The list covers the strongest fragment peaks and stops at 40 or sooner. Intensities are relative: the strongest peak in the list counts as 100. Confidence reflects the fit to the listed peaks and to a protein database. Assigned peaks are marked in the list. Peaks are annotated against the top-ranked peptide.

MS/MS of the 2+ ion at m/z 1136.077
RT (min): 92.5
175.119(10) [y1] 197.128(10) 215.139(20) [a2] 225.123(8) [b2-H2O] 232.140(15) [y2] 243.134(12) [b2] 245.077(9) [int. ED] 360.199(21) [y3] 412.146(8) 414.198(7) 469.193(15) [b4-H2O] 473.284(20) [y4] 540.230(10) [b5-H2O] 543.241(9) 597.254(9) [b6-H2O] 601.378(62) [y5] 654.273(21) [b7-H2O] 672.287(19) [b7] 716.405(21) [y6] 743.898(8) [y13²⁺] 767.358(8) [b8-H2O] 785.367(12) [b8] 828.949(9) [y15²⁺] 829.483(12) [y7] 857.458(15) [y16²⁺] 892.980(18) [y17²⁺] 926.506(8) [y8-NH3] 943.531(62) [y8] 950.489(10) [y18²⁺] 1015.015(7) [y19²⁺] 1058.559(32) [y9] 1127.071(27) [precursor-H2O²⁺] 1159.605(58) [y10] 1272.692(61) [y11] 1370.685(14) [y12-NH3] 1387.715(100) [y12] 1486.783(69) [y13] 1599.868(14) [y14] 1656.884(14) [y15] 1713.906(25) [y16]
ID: ELEDAGGLVDLTDNLDKLQGR (99%)
PTMs: none | Elemental formula: C95H159N27O37 | Calculated monoisotopic mass: 2270.1390 Da | Matched intensity: 96% | Bonds covered: 19 of 20 | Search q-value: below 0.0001 | Protein: Plastid-lipid-associated protein 6 (KIW84_063637, A0A9D5A532) | Position in protein: 106-126 | Measured neutral mass: 2270.139 Da

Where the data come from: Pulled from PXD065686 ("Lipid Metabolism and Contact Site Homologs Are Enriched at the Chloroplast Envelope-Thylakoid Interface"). Sample organism: Lathyrus oleraceus. The sample: material: chloroplast membrane fraction; extract: sucrose gradient membrane fraction, in-gel tryptic digest. Proteolysis: trypsin. Note that the instrument was Orbitrap Eclipse.